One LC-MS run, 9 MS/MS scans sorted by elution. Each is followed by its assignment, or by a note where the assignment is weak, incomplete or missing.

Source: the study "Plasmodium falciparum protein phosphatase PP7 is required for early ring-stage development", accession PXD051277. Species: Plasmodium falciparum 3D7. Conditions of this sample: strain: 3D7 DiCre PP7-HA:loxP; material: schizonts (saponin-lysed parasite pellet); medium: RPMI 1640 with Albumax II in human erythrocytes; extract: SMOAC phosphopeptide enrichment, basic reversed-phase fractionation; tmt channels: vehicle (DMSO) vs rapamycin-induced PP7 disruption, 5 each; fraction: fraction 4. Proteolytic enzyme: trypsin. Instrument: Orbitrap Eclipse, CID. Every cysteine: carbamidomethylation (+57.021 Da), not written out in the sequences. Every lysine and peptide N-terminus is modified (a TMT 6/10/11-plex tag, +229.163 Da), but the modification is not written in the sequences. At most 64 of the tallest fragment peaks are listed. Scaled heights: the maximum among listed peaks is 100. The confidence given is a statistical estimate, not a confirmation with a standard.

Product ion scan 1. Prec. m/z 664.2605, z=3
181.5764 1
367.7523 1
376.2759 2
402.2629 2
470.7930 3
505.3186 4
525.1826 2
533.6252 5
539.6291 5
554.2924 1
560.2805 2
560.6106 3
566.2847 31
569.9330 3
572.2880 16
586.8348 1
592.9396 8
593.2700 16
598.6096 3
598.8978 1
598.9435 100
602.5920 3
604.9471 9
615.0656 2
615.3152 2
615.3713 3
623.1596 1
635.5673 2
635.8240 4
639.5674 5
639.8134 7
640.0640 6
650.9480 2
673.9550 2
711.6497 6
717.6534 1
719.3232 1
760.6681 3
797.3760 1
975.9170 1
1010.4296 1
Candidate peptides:
#1 KFS(+79.97)HS(+79.97)YS(+79.97)RNS(+79.97) (0.85)
Share of listed intensity explained: 6%
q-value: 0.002
Source protein: Uncharacterized protein (PF3D7_1305900, Q8IEQ6)
Position in protein: 466-475
Annotation:
m/z 367.7523: b2++
m/z 402.2629: b3-H3PO4++
m/z 470.7930: b4-H3PO4++
m/z 525.1826: y4-H3PO4+
m/z 554.2924: b5-H3PO4++
m/z 623.1596: y4+
m/z 635.8240: b6-H3PO4++
m/z 719.3232: b7-H3PO4++
m/z 797.3760: b8-H3PO4++

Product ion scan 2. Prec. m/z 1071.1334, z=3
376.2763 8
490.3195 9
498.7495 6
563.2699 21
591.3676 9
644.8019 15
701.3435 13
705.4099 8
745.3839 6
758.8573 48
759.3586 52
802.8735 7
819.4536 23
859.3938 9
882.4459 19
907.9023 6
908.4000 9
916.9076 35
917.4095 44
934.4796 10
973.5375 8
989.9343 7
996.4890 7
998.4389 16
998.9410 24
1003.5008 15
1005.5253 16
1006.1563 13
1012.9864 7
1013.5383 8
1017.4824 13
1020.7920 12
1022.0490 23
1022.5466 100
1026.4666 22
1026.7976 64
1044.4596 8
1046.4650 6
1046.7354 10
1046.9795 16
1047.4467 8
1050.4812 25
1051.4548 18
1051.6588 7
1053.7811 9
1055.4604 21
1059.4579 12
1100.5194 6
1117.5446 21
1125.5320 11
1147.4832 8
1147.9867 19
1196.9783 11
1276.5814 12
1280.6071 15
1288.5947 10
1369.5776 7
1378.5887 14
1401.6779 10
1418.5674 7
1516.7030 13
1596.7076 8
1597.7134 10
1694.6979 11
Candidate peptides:
#1 LQNCHNEYLDSNDYNS(+79.97)DNNTNK isolated at M+1 (0.99)
Share of listed intensity explained: 57%
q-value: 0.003
Source protein: AP2 domain transcription factor, putative (PF3D7_1342900, C0H5G5)
Position in protein: 2280-2301
Annotation:
m/z 376.2763: y1+
m/z 490.3195: y2+
m/z 498.7495: b6++
m/z 563.2699: b7++
m/z 591.3676: y3+
m/z 644.8019: b8++
m/z 701.3435: b9++
m/z 705.4099: y4+
m/z 745.3839: b4+
m/z 758.8573: b10++
m/z 759.3586: b10++ 13C
m/z 819.4536: y5+
m/z 859.3938: b12++
m/z 882.4459: b5+
m/z 907.9023: b13-H2O++
m/z 908.4000: b13-NH3++
m/z 916.9076: b13++
m/z 917.4095: b13++ 13C
m/z 934.4796: y6+
m/z 989.9343: b14-NH3++
m/z 996.4890: b6+
m/z 998.4389: b14++
m/z 998.9410: b14++ 13C
m/z 1003.5008: y7-H3PO4+
m/z 1046.4650: b15-H2O++
m/z 1055.4604: b15++
m/z 1117.5446: y8-H3PO4+
m/z 1125.5320: b7+
m/z 1147.4832: b17-H3PO4++
m/z 1147.9867: b17-H3PO4++ 13C
m/z 1280.6071: y9-H3PO4+
m/z 1288.5947: b8+
m/z 1378.5887: y9+
m/z 1401.6779: b9+
m/z 1516.7030: b10+
m/z 1596.7076: y12-H3PO4+
m/z 1597.7134: y12-H3PO4+ 13C
m/z 1694.6979: y12+

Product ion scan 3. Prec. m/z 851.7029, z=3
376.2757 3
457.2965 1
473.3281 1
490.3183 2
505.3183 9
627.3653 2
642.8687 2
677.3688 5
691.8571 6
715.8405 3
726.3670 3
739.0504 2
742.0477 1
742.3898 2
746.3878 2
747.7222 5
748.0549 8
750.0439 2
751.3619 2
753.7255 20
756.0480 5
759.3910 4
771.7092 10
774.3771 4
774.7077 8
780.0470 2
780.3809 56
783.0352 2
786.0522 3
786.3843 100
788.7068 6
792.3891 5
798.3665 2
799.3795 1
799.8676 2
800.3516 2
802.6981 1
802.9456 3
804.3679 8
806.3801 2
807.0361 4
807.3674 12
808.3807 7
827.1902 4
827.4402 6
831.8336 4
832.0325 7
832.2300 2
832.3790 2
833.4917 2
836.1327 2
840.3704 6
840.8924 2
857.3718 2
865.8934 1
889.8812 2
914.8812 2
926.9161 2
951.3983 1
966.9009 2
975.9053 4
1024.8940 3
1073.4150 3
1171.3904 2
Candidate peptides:
#1 INTS(+79.97)DNAKS(+79.97)CS(+79.97)GDEK (0.75)
#2 INT(+79.97)SDNAKS(+79.97)CS(+79.97)GDEK (0.20)
Source protein: Trophozoite exported protein 1 (TEX1, Q6LFN2)
Position in protein: 279-293
Annotation under the best match:
m/z 376.2757: y1+
m/z 457.2965: b2+
m/z 505.3183: y2+
m/z 627.3653: b4-H3PO4+
m/z 642.8687: b8-H3PO4++
m/z 677.3688: y4+
m/z 691.8571: b8++
m/z 715.8405: y8-H3PO4++
m/z 726.3670: b9-H3PO4++
m/z 742.3898: b5-H3PO4+
m/z 746.3878: y5-H3PO4+
m/z 751.3619: y9-H3PO4++
m/z 800.3516: y9++
m/z 806.3801: b10-H3PO4++
m/z 808.3807: y10-H3PO4++
m/z 840.3704: b5+
m/z 857.3718: y10++
m/z 865.8934: y11-H3PO4++
m/z 889.8812: b11-H3PO4++
m/z 914.8812: y11++
m/z 975.9053: b13-H3PO4++
m/z 1024.8940: b13++
m/z 1073.4150: y7-H3PO4+
m/z 1171.3904: y7+

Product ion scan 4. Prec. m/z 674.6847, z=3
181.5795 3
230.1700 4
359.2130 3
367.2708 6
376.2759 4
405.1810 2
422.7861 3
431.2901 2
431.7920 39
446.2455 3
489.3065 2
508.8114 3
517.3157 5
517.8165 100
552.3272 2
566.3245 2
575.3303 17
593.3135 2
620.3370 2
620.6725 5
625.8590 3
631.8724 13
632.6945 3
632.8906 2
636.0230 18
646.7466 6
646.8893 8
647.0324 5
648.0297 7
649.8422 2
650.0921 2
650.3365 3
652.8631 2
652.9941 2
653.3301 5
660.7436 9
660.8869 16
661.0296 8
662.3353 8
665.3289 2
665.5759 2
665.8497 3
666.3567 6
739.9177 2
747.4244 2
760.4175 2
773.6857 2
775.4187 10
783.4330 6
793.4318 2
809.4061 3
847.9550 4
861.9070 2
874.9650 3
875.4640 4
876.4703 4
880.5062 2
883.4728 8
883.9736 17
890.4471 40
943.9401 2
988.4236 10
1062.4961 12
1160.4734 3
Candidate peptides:
#1 ESFS(+79.97)IN(+0.98)GDEKK (0.90)
Share of listed intensity explained: 60%
Source protein: Rhomboid-like protease (PF3D7_0506900, Q8I433)
Annotation:
m/z 230.1700: cleaved tag
m/z 359.2130: b1+
m/z 367.2708: y2++
m/z 376.2759: y1+
m/z 422.7861: y3-H2O++
m/z 431.7920: y3++
m/z 446.2455: b2+
m/z 489.3065: y4++
m/z 508.8114: y5-H2O++
m/z 517.8165: y5++
m/z 566.3245: y6-H2O++
m/z 575.3303: y6++
m/z 593.3135: b3+
m/z 631.8724: y7++
m/z 662.3353: b4-H3PO4+
m/z 739.9177: y9-H3PO4++
m/z 775.4187: b5-H3PO4+
m/z 783.4330: y10-H3PO4++
m/z 890.4471: b6-H3PO4+
m/z 988.4236: b6+
m/z 1062.4961: b8-H3PO4+
m/z 1160.4734: b8+

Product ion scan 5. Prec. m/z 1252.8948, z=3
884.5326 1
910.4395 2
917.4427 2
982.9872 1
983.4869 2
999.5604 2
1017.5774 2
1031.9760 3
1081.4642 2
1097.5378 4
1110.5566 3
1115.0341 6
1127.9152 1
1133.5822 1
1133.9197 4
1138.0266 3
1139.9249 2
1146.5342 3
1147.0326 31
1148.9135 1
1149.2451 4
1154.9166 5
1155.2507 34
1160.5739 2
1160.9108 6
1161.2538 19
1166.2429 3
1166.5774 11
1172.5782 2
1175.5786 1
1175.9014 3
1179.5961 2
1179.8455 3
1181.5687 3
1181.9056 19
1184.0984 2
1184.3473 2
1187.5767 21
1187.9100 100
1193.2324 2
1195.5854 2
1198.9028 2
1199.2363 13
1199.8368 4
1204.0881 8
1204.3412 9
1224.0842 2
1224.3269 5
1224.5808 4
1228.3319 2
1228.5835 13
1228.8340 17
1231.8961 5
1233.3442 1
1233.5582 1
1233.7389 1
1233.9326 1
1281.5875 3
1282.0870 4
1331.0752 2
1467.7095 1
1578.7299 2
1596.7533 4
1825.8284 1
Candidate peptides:
#1 NKNS(+79.97)DKS(+79.97)ET(+79.97)NDEEEVTVEM(+15.99)EEK (0.85)
Share of listed intensity explained: 7%
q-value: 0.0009
Source protein: Uncharacterized protein (PF3D7_0822900, Q8IB63)
Position in protein: 215-236
Annotation:
m/z 884.5326: b4-H3PO4+
m/z 910.4395: y5+
m/z 917.4427: b9-H3PO4++
m/z 999.5604: b5-H3PO4+
m/z 1031.9760: b11-H3PO4++
m/z 1097.5378: b5+
m/z 1110.5566: y7+
m/z 1281.5875: y17-H3PO4++
m/z 1282.0870: y17-H3PO4++ 13C
m/z 1467.7095: y10+
m/z 1578.7299: y11-H2O+
m/z 1596.7533: y11+
m/z 1825.8284: y13+

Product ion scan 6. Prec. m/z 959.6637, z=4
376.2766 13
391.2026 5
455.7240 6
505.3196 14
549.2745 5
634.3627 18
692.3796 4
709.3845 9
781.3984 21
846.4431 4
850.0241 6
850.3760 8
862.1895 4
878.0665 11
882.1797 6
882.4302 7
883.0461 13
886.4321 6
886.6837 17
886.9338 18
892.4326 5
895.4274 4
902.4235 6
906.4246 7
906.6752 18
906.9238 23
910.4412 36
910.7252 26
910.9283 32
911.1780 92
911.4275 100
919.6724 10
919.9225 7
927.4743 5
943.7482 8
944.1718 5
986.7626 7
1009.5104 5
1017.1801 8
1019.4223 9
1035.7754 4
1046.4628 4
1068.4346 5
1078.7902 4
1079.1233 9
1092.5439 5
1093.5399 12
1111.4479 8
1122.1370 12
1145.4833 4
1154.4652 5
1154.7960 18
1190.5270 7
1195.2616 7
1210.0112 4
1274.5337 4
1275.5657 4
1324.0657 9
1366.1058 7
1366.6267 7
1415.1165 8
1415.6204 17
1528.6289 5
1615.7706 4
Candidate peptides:
#1 AT(+79.97)IWEAIT(+79.97)CNAGGGTYFRGTCGTGTGT(+79.97)NDK (0.10)
#2 AT(+79.97)IWEAIT(+79.97)CNAGGGTYFRGTCGTGT(+79.97)GTNDK (0.10)
#3 AT(+79.97)IWEAIT(+79.97)CNAGGGT(+79.97)YFRGTCGTGTGTNDK (0.05)
Annotation under the best match:
m/z 376.2766: y1+
m/z 781.3984: b4+
m/z 846.4431: y6-H3PO4+
m/z 882.4302: a5+
m/z 892.4326: b5-H2O+
m/z 910.4412: b5+
m/z 1275.5657: b8+

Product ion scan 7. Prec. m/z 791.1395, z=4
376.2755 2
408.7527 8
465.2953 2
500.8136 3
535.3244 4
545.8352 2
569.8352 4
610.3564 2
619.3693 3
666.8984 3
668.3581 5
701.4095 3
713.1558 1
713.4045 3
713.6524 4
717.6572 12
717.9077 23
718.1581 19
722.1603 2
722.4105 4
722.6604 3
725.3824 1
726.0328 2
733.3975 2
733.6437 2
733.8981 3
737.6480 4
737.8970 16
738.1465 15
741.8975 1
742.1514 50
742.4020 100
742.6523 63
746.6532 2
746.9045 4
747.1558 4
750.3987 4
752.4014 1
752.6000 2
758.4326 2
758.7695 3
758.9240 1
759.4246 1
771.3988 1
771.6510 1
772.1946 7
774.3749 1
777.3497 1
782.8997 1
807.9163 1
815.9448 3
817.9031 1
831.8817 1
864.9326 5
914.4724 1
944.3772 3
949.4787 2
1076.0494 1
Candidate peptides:
#1 KNDLAS(+79.97)S(+79.97)VNDS(+79.97)IENENKK (0.90)
Share of listed intensity explained: 13%
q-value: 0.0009
Source protein: Tripartite motif protein, putative (PF3D7_1307900, Q8IEN6)
Position in protein: 34-51
Annotation:
m/z 376.2755: y1+
m/z 408.7527: b3++
m/z 465.2953: b4++
m/z 500.8136: b5++
m/z 535.3244: b6-H3PO4++
m/z 545.8352: y5++
m/z 610.3564: y6++
m/z 666.8984: y7++
m/z 668.3581: b8-H3PO4++
m/z 701.4095: y8-H3PO4++
m/z 725.3824: b9-H3PO4++
m/z 750.3987: y8++
m/z 758.9240: y9-H3PO4++
m/z 759.4246: y9-H3PO4++ 13C
m/z 774.3749: b9++
m/z 782.8997: b10-H3PO4++
m/z 807.9163: y9++
m/z 815.9448: y10-H3PO4++
m/z 831.8817: b10++
m/z 864.9326: y10++
m/z 914.4724: y11++

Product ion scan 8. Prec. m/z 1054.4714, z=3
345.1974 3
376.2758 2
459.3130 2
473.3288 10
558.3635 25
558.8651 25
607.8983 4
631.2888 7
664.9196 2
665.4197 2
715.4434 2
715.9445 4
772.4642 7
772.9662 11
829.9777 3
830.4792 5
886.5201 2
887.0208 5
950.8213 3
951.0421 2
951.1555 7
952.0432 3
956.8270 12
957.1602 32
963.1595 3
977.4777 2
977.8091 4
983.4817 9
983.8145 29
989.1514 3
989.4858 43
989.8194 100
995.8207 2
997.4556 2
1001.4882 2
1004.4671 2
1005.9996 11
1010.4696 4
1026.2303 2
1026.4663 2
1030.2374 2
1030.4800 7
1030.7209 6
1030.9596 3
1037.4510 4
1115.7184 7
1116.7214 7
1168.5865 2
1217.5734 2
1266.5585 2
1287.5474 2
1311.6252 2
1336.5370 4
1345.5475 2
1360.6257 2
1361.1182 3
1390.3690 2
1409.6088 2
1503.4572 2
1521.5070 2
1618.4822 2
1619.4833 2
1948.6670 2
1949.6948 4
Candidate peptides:
#1 DGNDS(+79.97)S(+79.97)S(+79.97)EELDNTNVPTSKPK (0.98)
Share of listed intensity explained: 32%
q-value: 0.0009
Source protein: Plasmodium RESA N-terminal domain-containing protein (PF3D7_0731300, Q8IBE9)
Position in protein: 74-94
Annotation:
m/z 345.1974: b1+
m/z 376.2758: y1+
m/z 459.3130: y4++
m/z 473.3288: y2+
m/z 558.3635: y6++
m/z 558.8651: y6++ 13C
m/z 607.8983: y7++
m/z 631.2888: b4+
m/z 664.9196: y8++
m/z 665.4197: y8++ 13C
m/z 715.4434: y9++
m/z 715.9445: y9++ 13C
m/z 772.4642: y10++
m/z 772.9662: y10++ 13C
m/z 829.9777: y11++
m/z 830.4792: y11++ 13C
m/z 886.5201: y12++
m/z 887.0208: y12++ 13C
m/z 951.0421: y13++
m/z 1115.7184: y6+
m/z 1116.7214: y6+ 13C
m/z 1336.5370: b19-NH3++
m/z 1390.3690: b9+
m/z 1503.4572: b10+
m/z 1618.4822: b11+
m/z 1619.4833: b11+ 13C

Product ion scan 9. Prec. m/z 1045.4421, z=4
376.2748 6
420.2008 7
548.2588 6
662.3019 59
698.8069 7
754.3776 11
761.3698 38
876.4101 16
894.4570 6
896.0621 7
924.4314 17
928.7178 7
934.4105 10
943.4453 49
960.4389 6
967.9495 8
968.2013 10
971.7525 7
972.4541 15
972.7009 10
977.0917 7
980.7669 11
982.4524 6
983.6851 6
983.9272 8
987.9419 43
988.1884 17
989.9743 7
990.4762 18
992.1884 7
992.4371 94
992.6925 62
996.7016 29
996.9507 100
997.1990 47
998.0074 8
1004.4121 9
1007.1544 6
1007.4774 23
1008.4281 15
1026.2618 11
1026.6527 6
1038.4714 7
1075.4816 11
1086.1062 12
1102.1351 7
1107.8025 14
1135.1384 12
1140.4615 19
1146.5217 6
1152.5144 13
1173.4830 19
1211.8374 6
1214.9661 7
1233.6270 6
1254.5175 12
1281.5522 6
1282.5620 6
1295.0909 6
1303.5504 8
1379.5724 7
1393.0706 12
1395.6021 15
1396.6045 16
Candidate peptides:
#1 KKS(+79.97)S(+79.97)NDEDNINS(+79.97)ES(+79.97)DINENNYVNQNMR (0.95)
Share of listed intensity explained: 22%
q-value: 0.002
Source protein: SCD domain-containing protein (PF3D7_1456500, Q8IKR4)
Position in protein: 2159-2185
Annotation:
m/z 420.2008: y3+
m/z 548.2588: y4+
m/z 662.3019: y5+
m/z 754.3776: b6++
m/z 761.3698: y6+
m/z 876.4101: b8++
m/z 924.4314: y7+
m/z 928.7178: b16+++
m/z 989.9743: b10++
m/z 998.0074: b11-H3PO4++
m/z 1038.4714: y8+
m/z 1152.5144: y9+
m/z 1281.5522: y10+
m/z 1282.5620: y10+ 13C
m/z 1395.6021: y11+
m/z 1396.6045: y11+ 13C